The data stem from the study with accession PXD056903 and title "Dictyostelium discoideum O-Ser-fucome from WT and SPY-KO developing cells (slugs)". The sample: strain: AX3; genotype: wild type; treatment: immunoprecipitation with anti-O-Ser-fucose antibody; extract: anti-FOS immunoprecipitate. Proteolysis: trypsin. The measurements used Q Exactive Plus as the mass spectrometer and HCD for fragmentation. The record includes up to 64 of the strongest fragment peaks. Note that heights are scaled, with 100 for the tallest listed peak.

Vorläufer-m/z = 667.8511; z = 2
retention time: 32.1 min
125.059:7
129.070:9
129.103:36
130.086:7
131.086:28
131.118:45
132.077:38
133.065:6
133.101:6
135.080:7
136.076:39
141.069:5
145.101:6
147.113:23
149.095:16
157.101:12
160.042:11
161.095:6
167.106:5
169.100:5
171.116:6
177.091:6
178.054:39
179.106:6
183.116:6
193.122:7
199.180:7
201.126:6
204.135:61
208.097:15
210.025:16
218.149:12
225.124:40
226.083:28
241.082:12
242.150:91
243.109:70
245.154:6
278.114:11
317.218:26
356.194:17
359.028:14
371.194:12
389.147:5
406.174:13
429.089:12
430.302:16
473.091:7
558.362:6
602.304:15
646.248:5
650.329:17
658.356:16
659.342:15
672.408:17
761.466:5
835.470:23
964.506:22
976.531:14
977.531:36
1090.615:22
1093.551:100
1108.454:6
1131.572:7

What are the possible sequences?
LQEEYNQLLGK (firm)

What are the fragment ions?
{"147.113": "y(1)", "204.135": "y(2)", "317.218": "y(3)", "430.302": "y(4)", "558.362": "y(5)", "672.408": "y(6)", "835.470": "y(7)", "964.506": "y(8)", "1093.551": "y(9)", "242.150": "b(2)", "371.194": "b(3)", "1131.572": "b(9)", "129.103": "y(1)-H2O", "130.086": "y(1)-NH3", "602.304": "y(10)-H2O++", "225.124": "b(2)-NH3", "659.342": "precursor-NH3++", "243.109": "int NQ", "278.114": "int YN", "356.194": "int NQL", "406.174": "int YNQ", "136.076": "Y immonium"}

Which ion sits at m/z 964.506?
The annotation at m/z 964.506 is y(8), which stands for the last 8 residues (EYNQLLGK), charge 1+.

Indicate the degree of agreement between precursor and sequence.
Referenced to the computed m/z of 667.8512, the error is -0.1 ppm.